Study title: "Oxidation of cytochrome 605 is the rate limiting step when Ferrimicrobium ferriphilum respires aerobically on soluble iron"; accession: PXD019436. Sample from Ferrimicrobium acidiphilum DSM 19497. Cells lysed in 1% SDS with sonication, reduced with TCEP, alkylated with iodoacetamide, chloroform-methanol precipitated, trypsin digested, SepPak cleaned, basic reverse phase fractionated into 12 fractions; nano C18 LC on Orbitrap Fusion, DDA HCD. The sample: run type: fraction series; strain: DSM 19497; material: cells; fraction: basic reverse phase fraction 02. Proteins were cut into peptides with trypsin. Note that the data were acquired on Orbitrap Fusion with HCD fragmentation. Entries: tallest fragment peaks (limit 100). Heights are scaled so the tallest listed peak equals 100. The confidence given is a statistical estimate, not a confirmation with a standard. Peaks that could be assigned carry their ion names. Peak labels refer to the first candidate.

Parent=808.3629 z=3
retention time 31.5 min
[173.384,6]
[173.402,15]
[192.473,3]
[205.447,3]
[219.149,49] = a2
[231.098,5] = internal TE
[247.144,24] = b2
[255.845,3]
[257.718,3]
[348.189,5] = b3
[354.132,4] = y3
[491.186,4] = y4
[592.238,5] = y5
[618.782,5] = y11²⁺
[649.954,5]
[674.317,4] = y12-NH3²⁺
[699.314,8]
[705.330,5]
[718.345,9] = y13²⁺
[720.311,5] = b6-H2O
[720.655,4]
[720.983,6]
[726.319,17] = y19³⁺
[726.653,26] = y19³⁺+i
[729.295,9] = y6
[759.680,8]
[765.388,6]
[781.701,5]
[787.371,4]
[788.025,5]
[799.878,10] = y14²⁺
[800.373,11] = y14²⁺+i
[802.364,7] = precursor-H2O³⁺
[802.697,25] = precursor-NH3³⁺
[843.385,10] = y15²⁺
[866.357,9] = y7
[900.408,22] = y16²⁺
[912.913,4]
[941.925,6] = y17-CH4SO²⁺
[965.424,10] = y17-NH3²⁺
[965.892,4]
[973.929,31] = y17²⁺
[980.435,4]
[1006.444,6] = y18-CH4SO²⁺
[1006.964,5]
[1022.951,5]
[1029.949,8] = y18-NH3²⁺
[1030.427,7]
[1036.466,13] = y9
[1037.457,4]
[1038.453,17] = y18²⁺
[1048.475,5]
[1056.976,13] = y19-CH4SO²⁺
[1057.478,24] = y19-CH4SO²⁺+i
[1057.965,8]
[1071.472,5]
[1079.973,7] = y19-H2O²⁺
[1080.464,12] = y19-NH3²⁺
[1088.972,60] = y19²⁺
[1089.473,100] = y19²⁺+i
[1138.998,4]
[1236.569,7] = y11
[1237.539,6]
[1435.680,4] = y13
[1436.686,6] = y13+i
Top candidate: FVTEM[+15.9949]NSYAQSLGLHHTHYGD (0.99)
PTMs: oxidation on M5; Monoisotopic mass: 2422.0648 Da; Explained intensity: 80%; Bond coverage: 14 of 20; Protein match: D-alanyl-D-alanine carboxypeptidase (FEAC_08450, A0A0D8FWD0); Protein's organism: Ferrimicrobium acidiphilum; Order not fixed by the main ion series: F1-V2, A9-Q10, S11-L12, G13-L14, Y19-D21